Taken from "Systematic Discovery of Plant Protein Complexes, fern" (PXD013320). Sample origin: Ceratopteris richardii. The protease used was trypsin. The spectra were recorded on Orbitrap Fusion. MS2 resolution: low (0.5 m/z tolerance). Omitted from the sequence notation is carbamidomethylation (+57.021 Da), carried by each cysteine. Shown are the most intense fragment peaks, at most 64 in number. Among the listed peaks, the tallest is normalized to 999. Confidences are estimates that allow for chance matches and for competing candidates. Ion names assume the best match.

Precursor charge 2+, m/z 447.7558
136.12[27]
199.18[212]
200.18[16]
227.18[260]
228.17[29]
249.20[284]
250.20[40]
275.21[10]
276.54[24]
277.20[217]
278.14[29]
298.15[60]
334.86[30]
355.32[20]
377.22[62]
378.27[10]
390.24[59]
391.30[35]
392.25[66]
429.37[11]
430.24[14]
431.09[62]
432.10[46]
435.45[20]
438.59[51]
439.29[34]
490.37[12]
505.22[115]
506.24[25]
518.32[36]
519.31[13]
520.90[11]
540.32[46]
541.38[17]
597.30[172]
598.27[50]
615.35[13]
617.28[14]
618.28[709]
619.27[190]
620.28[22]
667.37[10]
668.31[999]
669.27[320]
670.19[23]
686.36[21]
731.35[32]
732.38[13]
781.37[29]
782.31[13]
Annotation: y3+ (377.22) | y4+ (540.32) | y5+ (597.30) | y6+ (668.31) | y6++ (334.86) | y7+ (781.37) | b2+ (227.18) | b3+ (298.15) | b4+ (355.32) | b5+ (518.32) | a2+ (199.18) | imm. Y (136.12) | y3+ isotope (378.27) | b5+ isotope (519.31) | y4+ isotope (541.38) | y5+ isotope (598.27) | y6+ isotope (669.27) | y7+ isotope (782.31)
Call: LLAGYTTR
Certainty: confident
Mods: none; Calculated mass: 893.4971 Da; Mass error: -0.0 ppm; Explained intensity: 51%; Bond coverage: 5 of 7; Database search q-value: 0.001; Protein: Riboflavin synthase (KP509_16G051300, A0A8T2SZK2); Measured neutral mass: 893.497 Da; Order taken from the database: T6-R8